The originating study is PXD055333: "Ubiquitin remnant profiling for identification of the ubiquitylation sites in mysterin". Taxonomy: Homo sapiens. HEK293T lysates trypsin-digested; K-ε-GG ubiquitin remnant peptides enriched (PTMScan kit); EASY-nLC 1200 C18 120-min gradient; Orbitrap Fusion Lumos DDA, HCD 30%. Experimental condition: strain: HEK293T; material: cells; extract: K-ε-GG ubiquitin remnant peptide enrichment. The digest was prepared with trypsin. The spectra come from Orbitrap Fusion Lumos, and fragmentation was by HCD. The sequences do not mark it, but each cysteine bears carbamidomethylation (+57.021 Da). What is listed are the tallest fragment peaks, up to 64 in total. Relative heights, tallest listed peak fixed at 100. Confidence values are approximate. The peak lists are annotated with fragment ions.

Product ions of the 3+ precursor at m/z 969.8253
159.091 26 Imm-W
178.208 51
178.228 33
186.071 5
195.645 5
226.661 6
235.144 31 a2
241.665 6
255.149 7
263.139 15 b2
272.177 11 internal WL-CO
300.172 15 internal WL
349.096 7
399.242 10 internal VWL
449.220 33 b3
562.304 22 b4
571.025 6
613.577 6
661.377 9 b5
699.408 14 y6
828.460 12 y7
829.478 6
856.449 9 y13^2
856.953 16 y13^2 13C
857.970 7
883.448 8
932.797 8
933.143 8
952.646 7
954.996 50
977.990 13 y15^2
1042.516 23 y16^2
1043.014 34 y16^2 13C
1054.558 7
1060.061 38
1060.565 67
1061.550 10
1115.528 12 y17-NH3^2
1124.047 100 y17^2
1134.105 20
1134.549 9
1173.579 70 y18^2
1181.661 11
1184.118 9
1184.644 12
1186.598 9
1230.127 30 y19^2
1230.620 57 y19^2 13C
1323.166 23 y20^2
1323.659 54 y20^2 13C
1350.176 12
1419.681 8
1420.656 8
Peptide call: YVWLVYEQDRPLK[GG]CDEPILSNR, probability 0.90
Modifications: a diglycine remnant of ubiquitin on K13; Calculated mass: 2906.4385 Da; Precursor mass error: +5.3 ppm; Backbone bonds with an ion: 9 of 21; Protein: Phosphatidylethanolamine-binding protein 1 (PEBP1, P30086); Location: 120-141; Order taken from the database: Y1-V2, Q8-D9, R10-D15, P17-R22